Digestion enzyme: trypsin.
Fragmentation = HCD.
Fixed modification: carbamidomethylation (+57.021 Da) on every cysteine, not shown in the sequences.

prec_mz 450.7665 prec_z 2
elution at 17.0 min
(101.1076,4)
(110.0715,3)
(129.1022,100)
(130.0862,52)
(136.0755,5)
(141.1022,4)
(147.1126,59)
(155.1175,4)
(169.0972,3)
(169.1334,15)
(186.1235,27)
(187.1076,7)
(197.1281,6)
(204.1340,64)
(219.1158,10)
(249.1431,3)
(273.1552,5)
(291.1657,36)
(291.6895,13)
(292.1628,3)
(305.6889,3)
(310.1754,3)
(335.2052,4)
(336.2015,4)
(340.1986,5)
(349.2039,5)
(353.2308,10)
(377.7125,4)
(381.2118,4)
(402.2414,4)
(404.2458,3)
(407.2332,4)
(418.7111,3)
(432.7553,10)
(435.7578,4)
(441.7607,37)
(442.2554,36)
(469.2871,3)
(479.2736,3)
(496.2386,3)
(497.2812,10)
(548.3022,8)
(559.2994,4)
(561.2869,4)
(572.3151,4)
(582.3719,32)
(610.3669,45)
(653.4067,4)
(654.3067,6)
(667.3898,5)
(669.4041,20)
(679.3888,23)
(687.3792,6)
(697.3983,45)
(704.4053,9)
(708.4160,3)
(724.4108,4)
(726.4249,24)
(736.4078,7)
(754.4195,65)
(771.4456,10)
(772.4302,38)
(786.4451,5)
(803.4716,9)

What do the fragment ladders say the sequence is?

From precursor m/z 450.7665 and charge 2+, the neutral mass comes to 899.518 Da.

y series from the C-terminal end, starting value H2O + H+ (19.018):
y1 147.1126: +128.0948 = K
y2 204.1340: +57.0214 = G
y3 291.1657: +87.0317 = S
y4 404.2458: +113.0801 = L/I
y6 548.3022: +144.0564 = a gap (could be G + S, in either order)
y7 704.4053: +156.1031 = R
y8 803.4716: +99.0663 = V
Subtracting the last y ion from MH+: 97.05 = P

The b ions, taken from the N-terminus, build up from a proton (1.007):
b2 197.1281: +196.1208 = a gap (could be P + V, in either order)
b3 353.2308: +156.1027 = R
b5 497.2812: +144.0504 = a gap (could be G + S, in either order)
b6 610.3669: +113.0857 = L/I
b7 697.3983: +87.0314 = S
b8 754.4195: +57.0212 = G
Step from the last b ion to MH+ less water: 128.10 = K

Combined: PVR(144.0504 Da)LSGK. These steps give only the mass of each gap. L is written for L/I.

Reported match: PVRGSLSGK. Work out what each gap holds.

The gap of 144.0504 is GS, calculated 144.053.
The peptide's calculated mass is 899.519 Da.

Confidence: secure, 99%
Peak identities:
y1: 147.1126
y2: 204.1340
y3: 291.1657
y4: 404.2458
y6: 548.3022
y7: 704.4053
y8: 803.4716
y8++: 402.2414
b2: 197.1281
b3: 353.2308
b5: 497.2812
b5++: 249.1431
b6: 610.3669
b6++: 305.6889
b7: 697.3983
b7++: 349.2039
b8: 754.4195
b8++: 377.7125
y1-H2O: 129.1022
y1-NH3: 130.0862
y2-H2O: 186.1235
y2-NH3: 187.1076
y3-H2O: 273.1552
y7-NH3: 687.3792
y8-NH3: 786.4451
b3-NH3: 336.2015
b5-H2O: 479.2736
b7-H2O: 679.3888
b7-H2O++: 340.1986
b8-H2O: 736.4078
a2: 169.1334
a5: 469.2871
a6: 582.3719
a7: 669.4041
a8: 726.4249
parent-H2O++: 441.7607
parent-NH3++: 442.2554
imm K: 101.1076